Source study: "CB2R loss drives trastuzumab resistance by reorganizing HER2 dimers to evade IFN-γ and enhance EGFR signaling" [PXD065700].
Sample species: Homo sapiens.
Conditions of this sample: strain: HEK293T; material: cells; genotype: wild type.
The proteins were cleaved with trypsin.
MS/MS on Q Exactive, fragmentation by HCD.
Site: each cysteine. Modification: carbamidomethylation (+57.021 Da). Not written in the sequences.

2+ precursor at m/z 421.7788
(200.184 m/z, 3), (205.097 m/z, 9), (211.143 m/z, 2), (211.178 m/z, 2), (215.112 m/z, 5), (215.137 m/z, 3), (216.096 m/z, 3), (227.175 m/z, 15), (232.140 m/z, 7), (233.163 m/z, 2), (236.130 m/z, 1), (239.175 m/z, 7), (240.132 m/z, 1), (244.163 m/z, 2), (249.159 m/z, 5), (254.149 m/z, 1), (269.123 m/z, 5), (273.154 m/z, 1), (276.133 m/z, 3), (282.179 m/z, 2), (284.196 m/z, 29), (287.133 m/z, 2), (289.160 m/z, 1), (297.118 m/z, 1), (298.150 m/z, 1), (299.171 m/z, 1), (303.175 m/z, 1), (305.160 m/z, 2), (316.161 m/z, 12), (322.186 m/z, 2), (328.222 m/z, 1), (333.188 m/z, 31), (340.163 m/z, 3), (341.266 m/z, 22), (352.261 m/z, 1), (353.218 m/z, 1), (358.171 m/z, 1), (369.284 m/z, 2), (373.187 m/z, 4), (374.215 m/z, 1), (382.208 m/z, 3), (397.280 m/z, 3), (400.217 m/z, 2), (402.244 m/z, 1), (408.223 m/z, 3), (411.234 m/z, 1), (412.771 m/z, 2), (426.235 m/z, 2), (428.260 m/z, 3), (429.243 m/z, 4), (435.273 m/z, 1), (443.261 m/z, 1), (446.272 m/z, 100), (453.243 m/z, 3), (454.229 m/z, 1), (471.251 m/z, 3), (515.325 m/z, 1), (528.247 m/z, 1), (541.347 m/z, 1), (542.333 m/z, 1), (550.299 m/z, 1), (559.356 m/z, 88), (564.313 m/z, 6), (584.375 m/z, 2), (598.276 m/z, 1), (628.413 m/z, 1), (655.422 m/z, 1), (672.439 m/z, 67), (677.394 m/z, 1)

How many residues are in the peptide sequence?
Its length is 8 residues.

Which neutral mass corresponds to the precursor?
That works out to 841.543 Da: (m/z − 1.00728) × 2.

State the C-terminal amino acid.
Arginine, symbol R.

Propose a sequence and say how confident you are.
1. GILLITGR (prob. 99%)

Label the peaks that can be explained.
m/z 215.112: y2-17
m/z 215.137: internal-IT
m/z 227.175: internal-IL
m/z 232.140: y2
m/z 284.196: b3
m/z 316.161: y3-17
m/z 328.222: internal-LIT
m/z 333.188: y3
m/z 369.284: a4
m/z 397.280: b4
m/z 412.771: p-18^2+
m/z 428.260: y4-18
m/z 429.243: y4-17
m/z 446.272: y4
m/z 541.347: y5-18
m/z 542.333: y5-17
m/z 559.356: y5
m/z 672.439: y6

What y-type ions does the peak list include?
y2, y3, y4, y5 and y6.

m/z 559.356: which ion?
At m/z 559.356 the ion is y5, which denotes the last 5 residues (LITGR), charge 1+.

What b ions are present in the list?
b3 and b4.